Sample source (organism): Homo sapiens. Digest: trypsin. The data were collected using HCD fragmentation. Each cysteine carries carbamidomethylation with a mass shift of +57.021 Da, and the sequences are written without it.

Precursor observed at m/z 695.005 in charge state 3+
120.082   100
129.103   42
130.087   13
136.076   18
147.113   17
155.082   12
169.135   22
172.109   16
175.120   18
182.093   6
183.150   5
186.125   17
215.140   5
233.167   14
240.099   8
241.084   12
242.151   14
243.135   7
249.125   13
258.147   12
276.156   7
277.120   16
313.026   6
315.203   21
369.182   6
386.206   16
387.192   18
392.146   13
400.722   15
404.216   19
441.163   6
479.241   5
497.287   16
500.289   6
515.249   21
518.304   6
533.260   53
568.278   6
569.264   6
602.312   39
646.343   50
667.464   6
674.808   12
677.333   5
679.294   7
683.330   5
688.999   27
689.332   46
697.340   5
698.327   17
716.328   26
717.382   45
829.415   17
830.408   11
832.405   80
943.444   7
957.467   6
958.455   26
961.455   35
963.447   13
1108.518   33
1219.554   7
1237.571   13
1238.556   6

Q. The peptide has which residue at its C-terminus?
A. Lysine (K).

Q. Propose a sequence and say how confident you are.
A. QAEEKFIEFEDALEQEK
How sure: confident

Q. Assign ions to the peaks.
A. 120.082 = imm(F), 129.103 = y1-H2O, 130.087 = y1-NH3, 147.113 = y1, 172.109 = a2, 182.093 = b2-H2O, 215.140 = int IE-CO, 243.135 = int IE, 249.125 = int EF-CO, 258.147 = y2-H2O, 276.156 = y2, 277.120 = int EF, 386.206 = y3-H2O, 387.192 = y3-NH3, 392.146 = int FED, 404.216 = y3, 441.163 = b4-NH3, 479.241 = b8-H2O 2+, 515.249 = y4-H2O, 518.304 = int EKFI, 533.260 = y4, 568.278 = b5-H2O, 569.264 = b5-NH3, 646.343 = y5, 674.808 = b11-H2O 2+, 688.999 = parent-H2O 3+, 689.332 = parent-NH3 3+, 716.328 = b6-NH3, 717.382 = y6, 829.415 = b7-NH3, 832.405 = y7, 943.444 = y8-H2O, 957.467 = b8-H2O, 958.455 = b8-NH3, 961.455 = y8, 1108.518 = y9, 1219.554 = y10-H2O, 1237.571 = y10